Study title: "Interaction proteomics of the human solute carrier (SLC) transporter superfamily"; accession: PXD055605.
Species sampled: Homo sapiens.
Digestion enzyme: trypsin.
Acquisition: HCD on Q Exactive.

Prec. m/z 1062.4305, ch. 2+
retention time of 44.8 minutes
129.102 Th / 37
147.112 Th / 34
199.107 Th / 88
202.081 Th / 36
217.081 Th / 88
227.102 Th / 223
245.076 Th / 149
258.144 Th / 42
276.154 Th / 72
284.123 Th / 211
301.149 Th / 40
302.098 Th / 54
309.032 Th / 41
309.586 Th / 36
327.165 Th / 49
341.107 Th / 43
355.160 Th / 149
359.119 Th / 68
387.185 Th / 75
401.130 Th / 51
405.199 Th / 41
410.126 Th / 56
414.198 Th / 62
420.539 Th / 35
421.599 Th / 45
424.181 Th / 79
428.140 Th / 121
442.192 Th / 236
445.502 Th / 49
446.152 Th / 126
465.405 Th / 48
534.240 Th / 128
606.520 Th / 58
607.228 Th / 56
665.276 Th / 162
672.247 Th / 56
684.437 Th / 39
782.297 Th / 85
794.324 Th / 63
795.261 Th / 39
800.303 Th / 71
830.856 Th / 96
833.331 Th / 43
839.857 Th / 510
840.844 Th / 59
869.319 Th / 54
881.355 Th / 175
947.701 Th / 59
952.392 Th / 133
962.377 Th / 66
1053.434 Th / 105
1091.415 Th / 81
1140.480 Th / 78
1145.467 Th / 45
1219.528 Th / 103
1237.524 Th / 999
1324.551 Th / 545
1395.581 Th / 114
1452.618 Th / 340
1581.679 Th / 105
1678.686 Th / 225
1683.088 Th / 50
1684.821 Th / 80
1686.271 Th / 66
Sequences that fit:
#1 DEGGSPEGASPSTASEMEEEK - almost certain, 99%
Modifications: none
Precursor error: -0.9 ppm
Share of listed intensity explained: 76%
Bond coverage: 18 of 20
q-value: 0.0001
Protein: Patatin-like phospholipase domain-containing protein 6 (PNPLA6, Q8IY17)
Location: 1335-1355
Measured neutral mass: 2122.846 Da
Order not shown by the fragments: D1-E2, P6-E7
Peak identities:
147.112,y1
276.154,y2
405.199,y3
534.240,y4
665.276,y5
794.324,y6
881.355,y7
952.392,y8
1053.434,y9
1140.480,y10
1237.524,y11
1324.551,y12
1395.581,y13
1452.618,y14
839.857,y16(2+)
245.076,b2
302.098,b3
359.119,b4
446.152,b5
672.247,b7
800.303,b9
129.102,y1-H2O
258.144,y2-H2O
387.185,y3-H2O
830.856,y16-H2O(2+)
341.107,b4-H2O
428.140,b5-H2O
782.297,b9-H2O
869.319,b10-H2O
217.081,a2
199.107,internal PE-CO
202.081,internal GGS
227.102,internal PE
284.123,internal PEG
355.160,internal PEGA
442.192,internal PEGAS